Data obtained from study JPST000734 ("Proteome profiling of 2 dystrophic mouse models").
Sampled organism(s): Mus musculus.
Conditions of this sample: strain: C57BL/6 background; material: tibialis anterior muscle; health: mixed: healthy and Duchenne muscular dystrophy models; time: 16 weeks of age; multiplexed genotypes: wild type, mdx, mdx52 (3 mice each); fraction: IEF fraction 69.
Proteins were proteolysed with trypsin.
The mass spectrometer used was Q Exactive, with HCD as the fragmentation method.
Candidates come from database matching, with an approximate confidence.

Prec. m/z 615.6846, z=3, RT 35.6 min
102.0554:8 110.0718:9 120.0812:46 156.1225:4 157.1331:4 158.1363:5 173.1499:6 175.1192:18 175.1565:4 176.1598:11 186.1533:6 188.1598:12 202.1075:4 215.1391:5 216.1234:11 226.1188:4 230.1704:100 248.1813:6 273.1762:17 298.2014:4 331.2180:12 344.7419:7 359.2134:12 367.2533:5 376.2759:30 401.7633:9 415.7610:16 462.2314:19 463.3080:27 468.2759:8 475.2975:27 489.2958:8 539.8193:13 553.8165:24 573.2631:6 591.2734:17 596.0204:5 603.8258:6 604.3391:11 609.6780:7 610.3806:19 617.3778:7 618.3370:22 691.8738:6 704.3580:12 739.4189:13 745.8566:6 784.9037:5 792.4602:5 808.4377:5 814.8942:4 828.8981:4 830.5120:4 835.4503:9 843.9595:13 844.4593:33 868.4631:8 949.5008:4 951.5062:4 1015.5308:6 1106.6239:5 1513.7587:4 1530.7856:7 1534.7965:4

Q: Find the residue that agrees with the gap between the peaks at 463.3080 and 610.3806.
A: gap=147.0726; residue=phenylalanine (F); residue mass=147.0684

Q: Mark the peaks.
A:
376.2759: y_1 +K(tmt)
463.3080: y_2 +S
610.3806: y_3 +F
739.4189: y_4 +E
868.4631: y_5 +E
1015.5308: y_6 +F
359.2134: b_1 +(tmt)-E
830.5120: b_3 +K(tmt)N
415.7610: b_3(2+)
489.2958: b_4(2+) +F
1106.6239: b_5 +E
553.8165: b_5(2+)
618.3370: b_6(2+) +E
691.8738: b_7(2+) +F
331.2180: a_1
609.6780: parent-18(3+)
102.0554: imm(E)
120.0812: imm(F)
230.1704: tag ion

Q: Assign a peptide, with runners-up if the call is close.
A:
1) (tmt)-EK(tmt)NFEEFSK(tmt) (0.99)

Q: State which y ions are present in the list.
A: y1, y2, y3, y4, y5 and y6.

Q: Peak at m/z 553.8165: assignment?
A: The ion b_5(2+) gives the peak at m/z 553.8165; it corresponds to the first 5 residues (EKNFE), charge 2+.

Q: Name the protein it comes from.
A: Mediator of RNA polymerase II transcription subunit 1 (Med1, Q925J9), residues 144 to 152.

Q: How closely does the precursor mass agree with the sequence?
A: Against the calculated m/z of 615.6836, the error is +1.7 ppm.